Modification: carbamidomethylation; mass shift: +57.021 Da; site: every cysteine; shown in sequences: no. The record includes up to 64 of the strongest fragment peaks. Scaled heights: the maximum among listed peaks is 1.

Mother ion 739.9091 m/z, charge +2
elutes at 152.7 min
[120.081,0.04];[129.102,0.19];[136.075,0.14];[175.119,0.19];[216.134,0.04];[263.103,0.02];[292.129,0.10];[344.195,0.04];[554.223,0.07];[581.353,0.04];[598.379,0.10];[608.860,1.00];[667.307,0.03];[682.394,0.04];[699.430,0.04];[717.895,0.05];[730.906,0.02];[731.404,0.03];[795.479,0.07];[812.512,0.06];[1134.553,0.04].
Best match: FDYQILTPGLRR
Conf.: 75%
Not ruled out: FDYQLLTPGLRR (prob. 25%)
Matched peaks, assuming the first: 120.08 is F immonium; 136.08 is Y immonium; 175.12 is y1; 263.10 is b2; 292.13 is internal YQ; 554.22 is b4; 581.35 is y5-NH3; 598.38 is y5; 608.86 is y10^2; 667.31 is b5; 682.39 is y6-NH3; 699.43 is y6; 730.91 is precursor-H2O^2; 731.40 is precursor-NH3^2; 795.48 is y7-NH3; 812.51 is y7

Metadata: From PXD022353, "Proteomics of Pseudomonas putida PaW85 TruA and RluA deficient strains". The analysed material came from Pseudomonas putida KT2440. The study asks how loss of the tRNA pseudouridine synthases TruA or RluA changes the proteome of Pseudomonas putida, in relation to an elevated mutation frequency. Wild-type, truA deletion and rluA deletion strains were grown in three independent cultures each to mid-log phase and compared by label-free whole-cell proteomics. Conditions of this sample: strain: PaW85 (KT2440 isogenic); material: whole cells; genotype: wild type; medium: M9 glucose + casamino acids; time: mid-log phase. Digestion protease: trypsin. Instrument used: LTQ Orbitrap XL.